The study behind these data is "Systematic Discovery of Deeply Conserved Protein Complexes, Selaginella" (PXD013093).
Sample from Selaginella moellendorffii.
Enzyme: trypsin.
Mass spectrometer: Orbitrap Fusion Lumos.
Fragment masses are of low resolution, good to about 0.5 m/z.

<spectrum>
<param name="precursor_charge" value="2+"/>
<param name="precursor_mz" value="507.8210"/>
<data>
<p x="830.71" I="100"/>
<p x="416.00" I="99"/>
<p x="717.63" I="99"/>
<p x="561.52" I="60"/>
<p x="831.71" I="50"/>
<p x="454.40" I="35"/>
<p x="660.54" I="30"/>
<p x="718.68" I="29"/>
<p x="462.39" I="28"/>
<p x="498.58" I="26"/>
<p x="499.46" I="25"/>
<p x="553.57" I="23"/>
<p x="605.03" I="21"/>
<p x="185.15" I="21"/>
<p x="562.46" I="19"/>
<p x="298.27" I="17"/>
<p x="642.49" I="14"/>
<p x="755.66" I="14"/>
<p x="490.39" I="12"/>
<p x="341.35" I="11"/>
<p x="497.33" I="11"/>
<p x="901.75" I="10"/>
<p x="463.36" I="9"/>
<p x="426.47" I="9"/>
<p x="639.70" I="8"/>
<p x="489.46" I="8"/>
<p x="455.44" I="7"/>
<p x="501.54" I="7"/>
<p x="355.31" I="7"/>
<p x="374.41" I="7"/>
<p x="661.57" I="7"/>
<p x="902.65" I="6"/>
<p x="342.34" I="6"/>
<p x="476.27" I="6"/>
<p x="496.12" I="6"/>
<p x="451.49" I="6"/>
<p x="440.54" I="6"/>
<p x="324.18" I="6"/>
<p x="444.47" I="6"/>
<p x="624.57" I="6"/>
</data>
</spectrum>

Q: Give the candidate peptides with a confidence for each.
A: IALGVVPAFK
Probability correct: 99%

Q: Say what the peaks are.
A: 830.71 is y8 | 416.00 is y8(2+) | 717.63 is y7 | 561.52 is y5 | 831.71 is y8 M+1 | 454.40 is b5 | 660.54 is y6 | 718.68 is y7 M+1 | 462.39 is y4 | 553.57 is b6 | 185.15 is b2 | 562.46 is y5 M+1 | 298.27 is b3 | 901.75 is y9 | 463.36 is y4 M+1 | 426.47 is a5 | 455.44 is b5 M+1 | 355.31 is b4 | 661.57 is y6 M+1 | 902.65 is y9 M+1 | 451.49 is y9(2+) | 444.47 is y4-H2O